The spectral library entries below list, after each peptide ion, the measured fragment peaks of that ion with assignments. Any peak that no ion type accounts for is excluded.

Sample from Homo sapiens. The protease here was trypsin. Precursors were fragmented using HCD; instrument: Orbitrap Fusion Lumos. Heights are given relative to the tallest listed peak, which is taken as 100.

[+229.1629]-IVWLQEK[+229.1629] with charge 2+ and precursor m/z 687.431
159.091|4 "immonium W",230.170|100 "cleaved tag"
286.155|4 "int. VW",315.260|35 "a1"
343.255|62 "b1",376.277|35 "y1"
414.329|7 "a2",442.324|53 "b2"
487.310|4 "y2-H2O",505.320|21 "y2"
600.407|8 "a3",615.370|3 "y3-H2O"
616.352|7 "y3-NH3",628.403|29 "b3"
633.378|31 "y3",678.425|3 "prec-H2O++"
678.920|5 "prec-NH3++",741.487|21 "b4"
746.461|35 "y4",869.544|15 "b5"
932.540|52 "y5",998.587|12 "b6"
1031.608|47 "y6"
Confidence: 0.99

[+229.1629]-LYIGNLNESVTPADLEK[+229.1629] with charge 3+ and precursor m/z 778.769
136.075|13 "immonium Y",141.102|15 "int. PA-CO"
169.096|9 "int. PA",171.113|7 "int. IG"
201.123|13 "int. VT",226.081|7 "int. NE-H2O"
228.133|5 "int. NL",230.170|60 "cleaved tag"
244.092|9 "int. NE",284.124|18 "int. PAD"
288.155|8 "int. SVT",315.261|7 "a1"
343.255|18 "b1",369.211|6 "int. VTPA"
376.276|50 "y1",385.174|6 "int. TPAD"
451.264|17 "y6++",501.788|8 "y7++"
505.319|36 "y2",506.318|40 "b2"
618.402|39 "y3",619.402|51 "b3"
676.420|19 "b4",733.428|32 "y4"
790.466|92 "b5",804.466|19 "y5"
901.518|100 "y6",903.546|33 "b6"
1002.563|31 "y7",1017.590|17 "b7"
1146.629|14 "b8",1188.672|7 "y9"
1215.646|11 "b9-H2O",1216.659|14 "b9-H2O isotope"
1233.654|11 "b9"
Confidence: 0.99

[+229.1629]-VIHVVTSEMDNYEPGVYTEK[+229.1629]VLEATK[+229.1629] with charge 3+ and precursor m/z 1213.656
230.170|37 "cleaved tag",301.242|13 "a1"
329.238|33 "b1",376.277|18 "y1"
442.323|29 "b2",548.361|20 "y3"
579.382|45 "b3",623.909|8 "y7++"
670.864|18 "b10++",677.408|13 "y4"
678.449|42 "b4",688.423|7 "y8++"
727.884|8 "b11++",738.961|12 "y9++"
777.519|26 "b5",790.483|15 "y5"
809.417|11 "b12++",865.420|11 "b13-NH3++"
873.917|7 "b13++",878.563|8 "b6"
889.550|8 "y6",947.056|100 "y13++"
1011.578|9 "y14++",1094.629|10 "b8"
1150.129|23 "y16++",1207.647|33 "y17++"
1273.180|10 "y18++",1340.722|10 "b10"
1481.249|10 "y22++",1599.333|9 "y24++"
Confidence: 0.99

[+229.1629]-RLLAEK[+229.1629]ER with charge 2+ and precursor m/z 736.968
175.118|10 "y1",230.169|8 "cleaved tag"
386.272|6 "b1",644.388|1 "y3-NH3"
649.908|12 "b7++",661.418|6 "y3"
727.963|10 "prec-H2O++",728.456|100 "prec-NH3++"
784.526|1 "a5",812.518|4 "b5"
861.514|2 "y5",974.575|3 "y6"
1070.646|2 "y7-NH3",1087.669|9 "y7"
1270.816|4 "a7",1281.782|2 "b7-NH3"
1298.795|9 "b7"
Confidence: 0.95

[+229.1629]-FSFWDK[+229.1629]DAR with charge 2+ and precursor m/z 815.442
120.080|9 "immonium F",158.091|5 "y1-NH3"
175.118|29 "y1",230.169|91 "cleaved tag"
246.155|100 "y2",349.243|16 "a1"
377.237|17 "b1",464.270|15 "b2"
473.293|16 "int. DK[+229.1629]",583.343|7 "a3"
611.343|8 "b3",692.868|10 "b7++"
701.410|11 "y4-NH3",718.438|35 "y4"
728.379|5 "b8++",806.434|29 "prec-H2O++"
806.929|40 "prec-NH3++",912.443|39 "b5"
1253.640|20 "y8",1384.728|39 "b7"
Confidence: 0.99